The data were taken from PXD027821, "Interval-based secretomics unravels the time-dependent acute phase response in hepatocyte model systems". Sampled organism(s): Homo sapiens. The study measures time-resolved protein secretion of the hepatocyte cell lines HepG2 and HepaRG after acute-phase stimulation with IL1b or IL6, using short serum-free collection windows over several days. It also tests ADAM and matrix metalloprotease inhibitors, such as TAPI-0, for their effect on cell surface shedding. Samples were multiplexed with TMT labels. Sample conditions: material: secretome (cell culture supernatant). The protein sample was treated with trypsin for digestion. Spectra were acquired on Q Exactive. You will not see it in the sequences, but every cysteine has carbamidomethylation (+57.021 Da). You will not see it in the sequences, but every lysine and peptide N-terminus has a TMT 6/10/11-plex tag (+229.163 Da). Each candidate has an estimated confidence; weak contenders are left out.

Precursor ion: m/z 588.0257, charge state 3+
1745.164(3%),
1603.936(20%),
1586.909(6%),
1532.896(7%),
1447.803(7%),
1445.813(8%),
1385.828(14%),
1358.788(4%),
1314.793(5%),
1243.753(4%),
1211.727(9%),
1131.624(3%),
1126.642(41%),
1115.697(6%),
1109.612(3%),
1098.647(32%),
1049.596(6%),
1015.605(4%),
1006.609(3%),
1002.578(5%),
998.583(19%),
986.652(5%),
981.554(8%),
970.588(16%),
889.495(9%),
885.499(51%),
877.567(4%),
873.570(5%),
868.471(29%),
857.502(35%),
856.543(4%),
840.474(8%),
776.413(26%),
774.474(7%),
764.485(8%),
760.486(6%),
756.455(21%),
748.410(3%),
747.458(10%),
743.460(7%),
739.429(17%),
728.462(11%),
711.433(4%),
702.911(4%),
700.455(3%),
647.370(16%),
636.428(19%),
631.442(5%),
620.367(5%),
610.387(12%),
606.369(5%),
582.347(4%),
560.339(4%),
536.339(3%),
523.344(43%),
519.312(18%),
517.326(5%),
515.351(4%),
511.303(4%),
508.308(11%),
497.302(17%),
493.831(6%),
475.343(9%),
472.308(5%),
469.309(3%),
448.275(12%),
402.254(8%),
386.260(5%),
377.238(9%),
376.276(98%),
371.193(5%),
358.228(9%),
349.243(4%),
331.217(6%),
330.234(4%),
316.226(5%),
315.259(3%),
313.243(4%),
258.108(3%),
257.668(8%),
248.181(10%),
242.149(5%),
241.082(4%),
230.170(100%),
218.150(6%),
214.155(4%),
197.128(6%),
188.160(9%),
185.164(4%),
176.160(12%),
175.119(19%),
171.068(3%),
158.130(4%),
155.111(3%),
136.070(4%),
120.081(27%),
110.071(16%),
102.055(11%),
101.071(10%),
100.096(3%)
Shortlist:
* FAAQELIEVKR (confidence 0.99)
Modifications: only the fixed ones; Chemical formula: C75[13C]8H138N18[15N]2O21; Calculated mass: 1761.0554 Da; Intensity explained: 30%; Backbone bonds with an ion: 9 of 10; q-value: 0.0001; Source protein: N(6)-adenosine-methyltransferase catalytic subunit METTL3 (METTL3, Q86U44); Location: 123-133; Organism: Homo sapiens; Precursor neutral mass: 1761.055 Da; Order taken from the database: V9-K10
Peak labels: 175.119 y1+; 631.442 y3+; 316.226 y3++; 760.486 y4+; 873.570 y5+; 986.652 y6+; 493.831 y6++; 1115.697 y7+; 1243.753 y8+; 1314.793 y9+; 1385.828 y10+; 377.238 b1+; 448.275 b2+; 519.312 b3+; 647.370 b4+; 776.413 b5+; 889.495 b6+; 1002.578 b7+; 1131.624 b8+; 515.351 y2-NH3+; 743.460 y4-NH3+; 856.543 y5-NH3+; 349.243 a1+; 582.347 precursor-NH3+++; 101.071 Q immonium; 102.055 E immonium; 120.081 F immonium; 230.170 whole tag